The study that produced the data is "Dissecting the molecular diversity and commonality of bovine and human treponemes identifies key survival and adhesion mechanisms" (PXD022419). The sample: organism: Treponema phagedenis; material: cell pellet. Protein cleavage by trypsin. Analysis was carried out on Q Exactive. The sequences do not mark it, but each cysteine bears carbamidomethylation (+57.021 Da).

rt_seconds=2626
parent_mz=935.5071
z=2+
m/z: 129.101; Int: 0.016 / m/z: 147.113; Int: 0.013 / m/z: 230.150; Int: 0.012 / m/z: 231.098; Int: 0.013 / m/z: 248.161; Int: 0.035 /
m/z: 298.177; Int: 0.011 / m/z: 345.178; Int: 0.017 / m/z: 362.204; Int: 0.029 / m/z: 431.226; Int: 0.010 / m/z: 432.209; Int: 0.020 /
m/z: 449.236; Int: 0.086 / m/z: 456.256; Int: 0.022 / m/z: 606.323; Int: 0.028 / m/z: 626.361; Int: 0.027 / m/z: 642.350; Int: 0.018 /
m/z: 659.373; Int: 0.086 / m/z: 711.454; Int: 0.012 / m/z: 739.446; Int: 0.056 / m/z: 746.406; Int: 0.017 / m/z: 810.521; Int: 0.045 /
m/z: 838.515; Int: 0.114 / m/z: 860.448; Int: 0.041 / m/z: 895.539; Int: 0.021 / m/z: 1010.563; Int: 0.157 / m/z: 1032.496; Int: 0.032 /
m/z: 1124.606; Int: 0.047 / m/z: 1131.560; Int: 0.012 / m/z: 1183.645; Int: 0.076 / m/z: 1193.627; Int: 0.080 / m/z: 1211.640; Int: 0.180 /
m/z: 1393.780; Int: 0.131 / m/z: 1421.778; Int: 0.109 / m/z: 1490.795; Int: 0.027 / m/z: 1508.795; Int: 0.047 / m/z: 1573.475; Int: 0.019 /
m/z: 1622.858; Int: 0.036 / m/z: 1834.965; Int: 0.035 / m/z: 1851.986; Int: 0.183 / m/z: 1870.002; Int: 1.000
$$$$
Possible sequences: {"RLGEVALVGDNSPISNTK": 0.99}
PTMs: none
Share of listed intensity explained: 91%
Protein: Aminopeptidase (FUT82_05880, A0A0B7GV72)
Assigned peaks:
| m/z | ion |
|---|---|
| 129.10 | y1-H2O |
| 147.11 | y1 |
| 230.15 | y2-H2O |
| 248.16 | y2 |
| 298.18 | internal SPI |
| 345.18 | y3-NH3 |
| 362.20 | y3 |
| 431.23 | y4-H2O |
| 432.21 | y4-NH3 |
| 449.24 | y4 |
| 456.26 | b4 |
| 606.32 | b12²⁺ |
| 626.36 | b6 |
| 642.35 | y6-NH3 |
| 659.37 | y6 |
| 711.45 | a7 |
| 739.45 | b7 |
| 746.41 | y7 |
| 810.52 | a8 |
| 838.52 | b8 |
| 860.45 | y8 |
| 895.54 | b9 |
| 1010.56 | b10 |
| 1032.50 | y10 |
| 1124.61 | b11 |
| 1131.56 | y11 |
| 1183.65 | a12 |
| 1193.63 | b12-H2O |
| 1211.64 | b12 |
| 1393.78 | a14 |
| 1421.78 | b14 |
| 1490.80 | b15-H2O |
| 1508.80 | b15 |
| 1622.86 | b16 |
| 1870.00 | prec |